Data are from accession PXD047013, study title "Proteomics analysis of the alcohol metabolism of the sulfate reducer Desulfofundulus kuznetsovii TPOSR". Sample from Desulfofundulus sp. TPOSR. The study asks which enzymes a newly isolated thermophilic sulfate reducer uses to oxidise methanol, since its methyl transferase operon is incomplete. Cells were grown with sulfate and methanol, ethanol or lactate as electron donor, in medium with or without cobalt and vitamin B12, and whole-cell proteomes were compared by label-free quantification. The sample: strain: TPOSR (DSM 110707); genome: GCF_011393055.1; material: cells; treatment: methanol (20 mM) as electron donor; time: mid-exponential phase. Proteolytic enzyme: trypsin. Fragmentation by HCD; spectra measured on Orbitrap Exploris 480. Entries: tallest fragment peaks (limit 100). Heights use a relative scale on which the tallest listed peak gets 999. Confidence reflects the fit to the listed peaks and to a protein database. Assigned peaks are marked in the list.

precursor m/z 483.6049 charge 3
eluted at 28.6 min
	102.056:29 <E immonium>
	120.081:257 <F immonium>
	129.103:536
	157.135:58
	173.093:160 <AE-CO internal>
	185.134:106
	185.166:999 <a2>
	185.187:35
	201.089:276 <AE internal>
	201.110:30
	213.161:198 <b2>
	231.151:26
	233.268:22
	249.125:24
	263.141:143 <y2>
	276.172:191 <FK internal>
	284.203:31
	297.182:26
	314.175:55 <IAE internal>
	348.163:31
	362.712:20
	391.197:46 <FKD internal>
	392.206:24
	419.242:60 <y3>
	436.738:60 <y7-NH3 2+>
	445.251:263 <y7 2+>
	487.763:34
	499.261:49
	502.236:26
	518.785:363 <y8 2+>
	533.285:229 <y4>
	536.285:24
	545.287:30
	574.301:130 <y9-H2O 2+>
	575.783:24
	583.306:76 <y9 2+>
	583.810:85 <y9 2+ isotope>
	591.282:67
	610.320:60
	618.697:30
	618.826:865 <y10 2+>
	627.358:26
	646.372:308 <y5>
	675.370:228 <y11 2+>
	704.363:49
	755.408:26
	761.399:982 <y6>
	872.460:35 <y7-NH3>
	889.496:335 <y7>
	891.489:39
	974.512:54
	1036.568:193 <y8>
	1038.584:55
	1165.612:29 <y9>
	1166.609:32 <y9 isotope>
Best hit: VIAEFKDINRPF (99%)
Mods: none
Elemental formula: C68H105N17O18
Monoisotopic mass: 1447.7823 Da
Precursor mass error: +7.3 ppm
Backbone bonds with an ion: 10 of 11
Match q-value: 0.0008
Specificity: one end was not made by the enzyme
Residues the ladder does not order: P11-F12